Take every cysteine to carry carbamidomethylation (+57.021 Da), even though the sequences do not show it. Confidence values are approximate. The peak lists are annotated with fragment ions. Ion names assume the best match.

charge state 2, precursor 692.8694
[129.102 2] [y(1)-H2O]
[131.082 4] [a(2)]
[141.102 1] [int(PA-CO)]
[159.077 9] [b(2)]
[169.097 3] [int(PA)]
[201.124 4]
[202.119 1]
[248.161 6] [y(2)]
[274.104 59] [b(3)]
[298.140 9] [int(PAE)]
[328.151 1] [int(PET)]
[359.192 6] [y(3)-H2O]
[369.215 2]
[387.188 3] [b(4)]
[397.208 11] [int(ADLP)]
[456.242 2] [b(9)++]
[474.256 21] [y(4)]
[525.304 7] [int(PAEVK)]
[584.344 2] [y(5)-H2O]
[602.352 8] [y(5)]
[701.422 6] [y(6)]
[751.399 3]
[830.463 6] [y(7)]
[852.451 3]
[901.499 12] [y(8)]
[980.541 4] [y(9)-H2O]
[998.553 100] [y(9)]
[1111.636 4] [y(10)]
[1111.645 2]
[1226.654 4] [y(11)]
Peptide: SADLPAEVKPETK
Probability: 0.99
Alternatives: n/a
Molecular formula: C60H101N15O22 | Precursor error: -0.2 ppm | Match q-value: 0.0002 | Taxon: Trichoplusia ni

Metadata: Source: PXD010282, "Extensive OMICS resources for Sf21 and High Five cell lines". Species listed for the study: Spodoptera frugiperda and Trichoplusia ni. Sample details: strain: High Five; material: cells; extract: tryptic peptides, high pH reversed-phase prefractionated; method: MaxQuant Andromeda peak list, HCD FTMS. The digestion used trypsin. The software merged each recognised isotope cluster into one peak at charge 1.